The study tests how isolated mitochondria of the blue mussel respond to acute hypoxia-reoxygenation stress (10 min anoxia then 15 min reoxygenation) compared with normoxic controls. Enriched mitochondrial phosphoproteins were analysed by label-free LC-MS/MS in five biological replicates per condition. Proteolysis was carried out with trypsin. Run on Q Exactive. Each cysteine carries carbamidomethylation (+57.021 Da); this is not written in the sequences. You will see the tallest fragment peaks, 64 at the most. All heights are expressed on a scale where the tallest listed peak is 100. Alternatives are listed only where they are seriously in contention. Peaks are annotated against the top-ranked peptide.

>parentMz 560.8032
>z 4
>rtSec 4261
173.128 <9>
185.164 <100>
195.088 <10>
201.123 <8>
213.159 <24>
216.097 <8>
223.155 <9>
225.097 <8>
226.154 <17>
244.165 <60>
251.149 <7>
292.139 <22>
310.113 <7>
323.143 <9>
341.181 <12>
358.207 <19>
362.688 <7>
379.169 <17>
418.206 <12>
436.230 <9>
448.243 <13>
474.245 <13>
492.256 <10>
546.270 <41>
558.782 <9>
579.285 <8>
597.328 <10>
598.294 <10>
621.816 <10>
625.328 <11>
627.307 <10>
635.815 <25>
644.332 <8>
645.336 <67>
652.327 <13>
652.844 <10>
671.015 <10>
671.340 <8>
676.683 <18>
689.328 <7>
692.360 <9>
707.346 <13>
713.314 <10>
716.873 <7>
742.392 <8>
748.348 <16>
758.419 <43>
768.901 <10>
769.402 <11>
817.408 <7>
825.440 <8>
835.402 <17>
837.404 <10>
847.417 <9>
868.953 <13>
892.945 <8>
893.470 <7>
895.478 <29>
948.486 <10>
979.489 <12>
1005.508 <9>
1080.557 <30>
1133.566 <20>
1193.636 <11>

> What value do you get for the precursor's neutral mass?
Subtract 1.00728 from the m/z and multiply the result by 4: 2239.184 Da.

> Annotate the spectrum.
244.165 y2 +PK
358.207 y3 +N
546.270 y5 +GM
645.336 y6 +V
758.419 y7 +I
895.478 y8 +H
448.243 y8^2
1080.557 y10 +GQ
1193.636 y11 +L
597.328 y11^2
768.901 y14^2 +SQQ
825.440 y15^2 +L
868.953 y16^2 +S
625.328 y17^3 +H
644.332 y18^3 +G
676.683 y19^3 +P
213.159 b2 +VI
226.154 y2-H2O
341.181 y3-NH3
652.844 y12-NH3^2
716.873 y13-NH3^2
1005.508 y19-H2O^2
185.164 a2
173.128 internal SL-CO
195.088 internal GH
201.123 internal SL
216.097 internal SQ
223.155 internal HI-CO
225.097 internal HS
251.149 internal HI
292.139 internal PGH
323.143 internal GQH
379.169 internal PGHS
436.230 internal LGQH
492.256 internal PGHSL
579.285 internal PGHSLS
769.402 y14^2 isotope

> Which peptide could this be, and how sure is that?
VIPGHSLSQQLGQHIVGMNPK - very strong